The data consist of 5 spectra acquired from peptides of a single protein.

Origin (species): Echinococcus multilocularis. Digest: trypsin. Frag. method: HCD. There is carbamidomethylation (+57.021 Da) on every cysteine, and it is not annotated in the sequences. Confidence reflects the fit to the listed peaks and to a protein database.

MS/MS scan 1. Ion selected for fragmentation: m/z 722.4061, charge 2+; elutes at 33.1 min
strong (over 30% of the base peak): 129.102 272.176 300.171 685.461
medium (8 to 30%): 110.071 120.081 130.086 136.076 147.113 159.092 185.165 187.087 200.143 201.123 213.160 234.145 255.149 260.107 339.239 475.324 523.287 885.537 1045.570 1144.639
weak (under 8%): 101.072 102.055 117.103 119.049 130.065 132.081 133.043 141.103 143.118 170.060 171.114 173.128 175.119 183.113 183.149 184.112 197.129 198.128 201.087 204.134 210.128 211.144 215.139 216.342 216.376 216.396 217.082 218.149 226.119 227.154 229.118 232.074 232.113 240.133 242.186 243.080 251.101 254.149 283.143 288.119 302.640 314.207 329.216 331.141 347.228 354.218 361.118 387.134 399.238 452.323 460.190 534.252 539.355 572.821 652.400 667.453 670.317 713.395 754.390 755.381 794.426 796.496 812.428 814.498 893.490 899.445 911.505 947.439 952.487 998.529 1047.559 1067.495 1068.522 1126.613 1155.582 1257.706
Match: WIVCAEPLKLSK
Certainty: 0.99
Also possible: none
What each peak is: 272.176 a2+, 300.171 b2+, 129.102 y1-H2O+, 685.461 y6+, 1144.639 y10+, 1045.570 y9+, 159.092 immonium W, 339.239 internal PLK, 201.123 internal LS, 885.537 y8+, 185.165 internal IV-CO, 147.113 y1+, 234.145 y2+, 213.160 internal IV, 475.324 y4+, 260.107 internal VC, 130.086 y1-NH3+, 523.287 y9++, 347.228 y3+, 361.118 internal CAE, 102.055 immonium E, 572.821 y10++, 452.323 internal PLKL, 713.395 prec-H2O++, 814.498 y7+, 399.238 b3+, 211.144 internal PL, 331.141 internal VCA, 201.087 internal AE, 796.496 y7-H2O+, 133.043 immonium C(cam), 183.113 internal LS-H2O, 183.149 internal PL-CO, 242.186 internal LK, 232.074 internal CA, 539.355 internal PLKLS, 173.128 internal LS-CO, 667.453 y6-H2O+, 232.113 internal VC-CO, 329.216 y3-H2O+

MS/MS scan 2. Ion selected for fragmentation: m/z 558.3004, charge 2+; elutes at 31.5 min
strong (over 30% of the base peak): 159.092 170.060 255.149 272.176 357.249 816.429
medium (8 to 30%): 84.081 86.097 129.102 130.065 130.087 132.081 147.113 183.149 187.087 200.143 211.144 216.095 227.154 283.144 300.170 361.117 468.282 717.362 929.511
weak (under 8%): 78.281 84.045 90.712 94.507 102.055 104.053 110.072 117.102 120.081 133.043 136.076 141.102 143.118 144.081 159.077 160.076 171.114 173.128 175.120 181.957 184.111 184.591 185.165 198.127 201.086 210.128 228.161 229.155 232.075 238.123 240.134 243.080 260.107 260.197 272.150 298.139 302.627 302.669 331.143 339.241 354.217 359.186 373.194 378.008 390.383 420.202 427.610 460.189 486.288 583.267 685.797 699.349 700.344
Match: WIVCAEPLK
Certainty: 0.99
Also possible: none
What each peak is: 272.176 a2+, 357.249 y3+, 159.092 immonium W, 816.429 y7+, 147.113 y1+, 717.362 y6+, 300.170 b2+, 86.097 immonium L/I, 129.102 y1-H2O+, 468.282 y4-H2O+, 183.149 internal PL-CO, 84.081 immonium K-NH3, 929.511 y8+, 361.117 internal CAE, 130.087 y1-NH3+, 211.144 internal PL, 331.143 internal VCA, 260.107 internal VC, 460.189 internal VCAE, 260.197 y2+, 486.288 y4+, 298.139 internal AEP, 339.241 y3-H2O+, 133.043 immonium C(cam), 232.075 internal CA, 102.055 immonium E, 84.045 immonium E-H2O, 201.086 internal AE, 373.194 internal IVC, 359.186 y6++, 699.349 y6-H2O+

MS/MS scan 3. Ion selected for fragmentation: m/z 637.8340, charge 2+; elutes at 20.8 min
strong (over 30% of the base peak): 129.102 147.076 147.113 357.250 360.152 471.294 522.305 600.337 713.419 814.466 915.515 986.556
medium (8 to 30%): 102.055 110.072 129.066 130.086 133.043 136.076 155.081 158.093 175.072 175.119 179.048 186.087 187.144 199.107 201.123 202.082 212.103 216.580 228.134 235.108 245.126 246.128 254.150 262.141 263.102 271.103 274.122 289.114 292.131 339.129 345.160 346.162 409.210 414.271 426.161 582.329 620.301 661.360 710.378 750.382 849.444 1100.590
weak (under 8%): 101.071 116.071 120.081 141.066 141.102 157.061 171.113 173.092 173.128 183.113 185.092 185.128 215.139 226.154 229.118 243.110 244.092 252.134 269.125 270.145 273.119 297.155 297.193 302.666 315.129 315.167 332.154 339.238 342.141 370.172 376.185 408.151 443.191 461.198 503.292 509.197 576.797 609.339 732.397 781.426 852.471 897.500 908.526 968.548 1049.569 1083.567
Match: SSNATTIEGGPLK
Certainty: 0.99
Also possible: none
What each peak is: 915.515 y9+, 814.466 y8+, 471.294 y5+, 600.337 y6+, 713.419 y7+, 129.102 y1-H2O+, 147.113 y1+, 147.076 a2+, 986.556 y10+, 357.250 y3+, 360.152 b4+, 414.271 y4+, 289.114 b3+, 158.093 internal NA-CO, 186.087 internal NA, 175.072 b2+, 130.086 y1-NH3+, 202.082 internal SN, 271.103 b3-H2O+, 1100.590 y11+, 582.329 y6-H2O+, 102.055 immonium E, 187.144 internal TI-CO, 212.103 internal GGP, 155.081 internal GP, 273.119 internal SNA, 342.141 b4-H2O+, 968.548 y10-H2O+, 157.061 b2-H2O+, 1083.567 y11-NH3+, 332.154 a4+, 173.092 internal AT, 339.238 y3-H2O+, 443.191 b5-H2O+, 215.139 internal TI, 897.500 y9-H2O+, 244.092 internal EGG, 461.198 b5+

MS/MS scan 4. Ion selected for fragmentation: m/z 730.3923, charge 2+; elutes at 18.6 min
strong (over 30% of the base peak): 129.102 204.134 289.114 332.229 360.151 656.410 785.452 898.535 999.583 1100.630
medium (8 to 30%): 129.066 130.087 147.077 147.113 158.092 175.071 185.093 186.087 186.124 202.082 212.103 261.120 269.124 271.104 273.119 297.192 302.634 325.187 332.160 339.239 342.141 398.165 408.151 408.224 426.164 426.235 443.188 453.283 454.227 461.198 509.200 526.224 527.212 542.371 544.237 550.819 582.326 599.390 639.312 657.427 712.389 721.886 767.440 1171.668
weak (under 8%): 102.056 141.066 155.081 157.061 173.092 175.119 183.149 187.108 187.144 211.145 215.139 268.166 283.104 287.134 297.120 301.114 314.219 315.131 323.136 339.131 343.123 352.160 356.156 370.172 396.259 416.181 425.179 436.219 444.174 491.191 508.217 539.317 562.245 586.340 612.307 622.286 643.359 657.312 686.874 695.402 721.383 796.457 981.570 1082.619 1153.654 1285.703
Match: SSNATTIEGGPLKGK
Certainty: 0.99
Also possible: none
What each peak is: 999.583 y10+, 785.452 y8+, 1100.630 y11+, 656.410 y7+, 204.134 y2+, 129.102 y1-H2O+, 898.535 y9+, 360.151 b4+, 289.114 b3+, 332.229 y3+, 542.371 y5+, 339.239 internal PLK, 1171.668 y12+, 767.440 y8-H2O+, 186.087 internal NA, 544.237 b6-H2O+, 175.071 b2+, 599.390 y6+, 325.187 internal GGPL, 147.077 a2+, 443.188 b5-H2O+, 158.092 internal NA-CO, 271.104 b3-H2O+, 461.198 b5+, 269.124 internal NAT-H2O, 342.141 b4-H2O+, 212.103 internal GGP, 202.082 internal SN, 147.113 y1+, 186.124 y2-H2O+, 721.886 prec-H2O++ M+1, 130.087 y1-NH3+, 273.119 internal SNA, 261.120 a3+, 550.819 y11++, 314.219 y3-H2O+, 643.359 y13++, 444.174 b5-NH3+, 343.123 b4-NH3+, 211.145 internal PL, 396.259 internal GPLK, 173.092 internal AT, 268.166 internal GPL, 287.134 internal NAT, 586.340 y12++, 102.056 immonium E, 721.383 prec-H2O++, 157.061 b2-H2O+, 981.570 y10-H2O+, 1082.619 y11-H2O+, 187.144 internal TI-CO, 155.081 internal GP, 183.149 internal PL-CO, 1285.703 y13+, 187.108 y2-NH3+, 562.245 b6+, 215.139 internal TI, 686.874 y14++, 1153.654 y12-H2O+

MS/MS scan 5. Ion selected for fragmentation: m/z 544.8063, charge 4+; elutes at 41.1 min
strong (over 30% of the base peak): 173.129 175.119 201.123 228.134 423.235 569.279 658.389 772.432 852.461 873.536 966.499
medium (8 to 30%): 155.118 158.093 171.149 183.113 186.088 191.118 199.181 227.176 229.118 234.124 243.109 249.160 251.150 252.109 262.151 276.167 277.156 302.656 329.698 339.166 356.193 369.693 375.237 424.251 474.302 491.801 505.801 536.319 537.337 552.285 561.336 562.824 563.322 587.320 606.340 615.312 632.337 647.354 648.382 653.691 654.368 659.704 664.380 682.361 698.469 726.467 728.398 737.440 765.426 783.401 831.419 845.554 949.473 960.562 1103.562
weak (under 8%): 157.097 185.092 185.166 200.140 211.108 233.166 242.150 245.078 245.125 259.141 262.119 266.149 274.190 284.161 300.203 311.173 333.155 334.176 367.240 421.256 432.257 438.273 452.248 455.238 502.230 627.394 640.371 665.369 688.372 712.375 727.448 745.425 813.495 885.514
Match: LSPLRLFVFHNSTQLFTR
Certainty: 0.99
Also possible: none
What each peak is: 173.129 a2+, 966.499 y8+, 175.119 y1+, 201.123 b2+, 423.235 y3+, 852.461 y7+, 536.319 y4+, 726.467 internal PLRLFV, 765.426 y6+, 654.368 b11-NH3++, 276.167 y2+, 664.380 y5+, 183.113 b2-H2O+, 552.285 y9++, 537.337 b9++, 158.093 y1-NH3+, 647.354 y5-NH3+, 949.473 y8-NH3+, 1103.562 y9+, 627.394 internal PLRLF, 688.372 y17+++, 259.141 y2-NH3+

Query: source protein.
Carbonic anhydrase (EmuJ_000535400, A0A068Y7B2).

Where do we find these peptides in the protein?
LSPLRLFVFHNSTQLFTR (49-66), SSNATTIEGGPLK (77-89), SSNATTIEGGPLKGK (77-91), WIVCAEPLK (213-221), WIVCAEPLKLSK (213-224).

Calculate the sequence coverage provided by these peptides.
The sequence coverage is 45 of 310 residues, equal to 15%.